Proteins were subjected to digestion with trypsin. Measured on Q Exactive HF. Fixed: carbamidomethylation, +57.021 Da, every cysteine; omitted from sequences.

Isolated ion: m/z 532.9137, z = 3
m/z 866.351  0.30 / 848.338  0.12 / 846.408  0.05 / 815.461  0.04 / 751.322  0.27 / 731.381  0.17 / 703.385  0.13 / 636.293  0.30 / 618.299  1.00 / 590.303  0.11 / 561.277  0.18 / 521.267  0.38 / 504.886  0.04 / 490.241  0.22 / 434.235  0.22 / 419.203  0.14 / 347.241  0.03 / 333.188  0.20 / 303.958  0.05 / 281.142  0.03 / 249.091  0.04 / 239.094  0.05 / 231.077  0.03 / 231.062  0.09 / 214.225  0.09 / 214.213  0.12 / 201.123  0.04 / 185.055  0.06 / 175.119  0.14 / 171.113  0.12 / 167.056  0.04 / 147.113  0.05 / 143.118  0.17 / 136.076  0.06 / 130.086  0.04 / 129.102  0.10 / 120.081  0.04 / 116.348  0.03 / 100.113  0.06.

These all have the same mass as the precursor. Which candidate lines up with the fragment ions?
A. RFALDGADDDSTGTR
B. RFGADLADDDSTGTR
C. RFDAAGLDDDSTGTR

RFDAAGLDDDSTGTR, choice C. b and y ions with a match: 9 for A, 9 for B and 14 for C.

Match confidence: 99%
Peaks accounted for: 175.119 -> y1+ +R; 333.188 -> y3+ +GT; 434.235 -> y4+ +T; 521.267 -> y5+ +S; 636.293 -> y6+ +D; 751.322 -> y7+ +D; 866.351 -> y8+ +D; 419.203 -> b3+ +RFD; 490.241 -> b4+ +A; 561.277 -> b5+ +A; 281.142 -> b5++; 618.299 -> b6+ +G; 731.381 -> b7+ +L; 846.408 -> b8+ +D; 848.338 -> y8-H2O+; 590.303 -> a6+; 703.385 -> a7+; 143.118 -> internal GL-CO; 171.113 -> internal GL; 231.062 -> internal DD; 120.081 -> Imm-F